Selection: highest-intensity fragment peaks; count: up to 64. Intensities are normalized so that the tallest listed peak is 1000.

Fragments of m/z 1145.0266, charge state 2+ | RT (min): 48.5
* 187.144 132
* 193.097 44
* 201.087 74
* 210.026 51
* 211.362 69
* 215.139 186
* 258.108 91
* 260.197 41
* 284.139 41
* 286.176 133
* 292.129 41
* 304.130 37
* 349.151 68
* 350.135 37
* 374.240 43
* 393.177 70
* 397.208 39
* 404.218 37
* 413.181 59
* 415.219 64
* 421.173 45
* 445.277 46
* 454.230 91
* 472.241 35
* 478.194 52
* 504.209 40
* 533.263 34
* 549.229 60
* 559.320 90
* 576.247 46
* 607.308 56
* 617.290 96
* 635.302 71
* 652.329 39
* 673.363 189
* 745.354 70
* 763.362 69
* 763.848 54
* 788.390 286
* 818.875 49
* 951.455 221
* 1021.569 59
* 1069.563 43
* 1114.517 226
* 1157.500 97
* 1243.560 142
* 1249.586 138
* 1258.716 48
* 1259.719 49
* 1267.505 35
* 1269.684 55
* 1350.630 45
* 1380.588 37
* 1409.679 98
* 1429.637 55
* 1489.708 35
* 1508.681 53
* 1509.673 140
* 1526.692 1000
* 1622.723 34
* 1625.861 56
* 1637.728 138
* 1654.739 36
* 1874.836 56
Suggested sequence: TLAEGYQPWEYYN(+0.98)NNANLK
How sure: high, 95%
PTMs: deamidation on N13
Error: +0.0 ppm
Cleavages seen: 16 of 18
Measured neutral mass: 2288.039 Da
Stretches of unproven order: T1-L2, L18-K19
Identified fragments: 187.144 a2; 201.087 internal AE; 215.139 b2; 258.108 internal AEG; 260.197 y2; 284.139 internal PW; 286.176 b3; 292.129 internal YQ; 349.151 internal GYQ; 350.135 internal EGY; 374.240 y3; 397.208 b4-H2O; 413.181 internal PWE; 415.219 b4; 421.173 internal AEGY; 445.277 y4; 454.230 b5-H2O; 472.241 b5; 478.194 internal EGYQ; 559.320 y5; 576.247 internal PWEY; 607.308 a6; 617.290 b6-H2O; 635.302 b6; 673.363 y6; 745.354 b7-H2O; 763.362 b7; 763.848 y12^2; 788.390 y7; 818.875 y13-H2O^2; 951.455 y8; 1114.517 y9; 1243.560 y10; 1429.637 y11; 1508.681 y12-H2O; 1509.673 y12-NH3; 1526.692 y12; 1637.728 y13-NH3; 1654.739 y13; 1874.836 y15

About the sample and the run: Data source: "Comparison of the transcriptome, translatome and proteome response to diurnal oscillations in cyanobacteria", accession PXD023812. The specimen is from Synechocystis sp. PCC 6803 substr. GT-I. For digestion, trypsin was used. How were the spectra acquired? On Q Exactive HF, using HCD.